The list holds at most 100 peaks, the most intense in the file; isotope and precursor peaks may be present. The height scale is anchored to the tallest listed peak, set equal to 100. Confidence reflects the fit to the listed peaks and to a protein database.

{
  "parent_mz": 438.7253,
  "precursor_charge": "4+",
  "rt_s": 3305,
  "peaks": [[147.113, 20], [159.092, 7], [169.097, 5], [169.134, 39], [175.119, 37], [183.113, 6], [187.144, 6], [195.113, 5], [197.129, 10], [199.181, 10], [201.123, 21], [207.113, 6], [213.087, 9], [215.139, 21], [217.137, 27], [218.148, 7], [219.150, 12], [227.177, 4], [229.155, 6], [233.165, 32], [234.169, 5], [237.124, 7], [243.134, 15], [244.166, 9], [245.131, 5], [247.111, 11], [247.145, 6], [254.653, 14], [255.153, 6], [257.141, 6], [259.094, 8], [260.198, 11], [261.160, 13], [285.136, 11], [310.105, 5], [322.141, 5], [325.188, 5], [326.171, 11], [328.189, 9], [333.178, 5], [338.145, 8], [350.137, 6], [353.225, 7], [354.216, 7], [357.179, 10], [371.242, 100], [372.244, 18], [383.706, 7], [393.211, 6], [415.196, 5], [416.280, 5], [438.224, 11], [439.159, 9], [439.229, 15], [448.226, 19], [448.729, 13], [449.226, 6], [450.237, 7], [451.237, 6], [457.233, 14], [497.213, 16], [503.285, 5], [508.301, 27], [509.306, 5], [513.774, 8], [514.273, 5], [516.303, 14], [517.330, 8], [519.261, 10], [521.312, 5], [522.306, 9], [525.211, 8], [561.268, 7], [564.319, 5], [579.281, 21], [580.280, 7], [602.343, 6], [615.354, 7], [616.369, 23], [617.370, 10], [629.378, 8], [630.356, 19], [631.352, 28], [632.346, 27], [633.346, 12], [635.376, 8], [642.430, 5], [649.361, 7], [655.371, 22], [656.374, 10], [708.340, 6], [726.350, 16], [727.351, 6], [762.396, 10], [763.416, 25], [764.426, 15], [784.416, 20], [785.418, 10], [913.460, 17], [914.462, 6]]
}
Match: KTYGEFLEEFHPVR
Confidence: 0.99
PTMs: none; Calculated mass: 1750.8679 Da; Error: +2.4 ppm; Source protein: NADH dehydrogenase [ubiquinone] 1 subunit C2 (NDUFC2, A0A6J2BVL9); Residues: 107-120
What each peak is: y1 175.119, y4++ 254.653, y4++ 13C 255.153, int TYG 322.141, y5++ 328.189, int YGE 350.137, y3-NH3 354.216, y3 371.242, y3 13C 372.244, y6-H2O++ 383.706, b3 393.211, y7-H2O++ 448.226, y7-H2O++ 13C 448.729, y7-H2O++ 13C2 449.226, b4 450.237, y7++ 457.233, y4 508.301, y4 13C 509.306, y8++ 513.774, y8++ 13C 514.273, b5-H2O 561.268, b5 579.281, b5 13C 580.280, y5 655.371, y5 13C 656.374, b6-H2O 708.340, b6 726.350, b6 13C 727.351, y6 784.416, y6 13C 785.418, y7 913.460, y7 13C 914.462

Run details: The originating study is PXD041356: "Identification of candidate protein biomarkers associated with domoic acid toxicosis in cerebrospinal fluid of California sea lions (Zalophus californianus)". The biological material was derived from Zalophus californianus. Experimental condition: material: cerebrospinal fluid; setting: stranded animals in rehabilitation, collected post-mortem. The proteins underwent trypsin digestion. Instrument of acquisition: Orbitrap Fusion Lumos.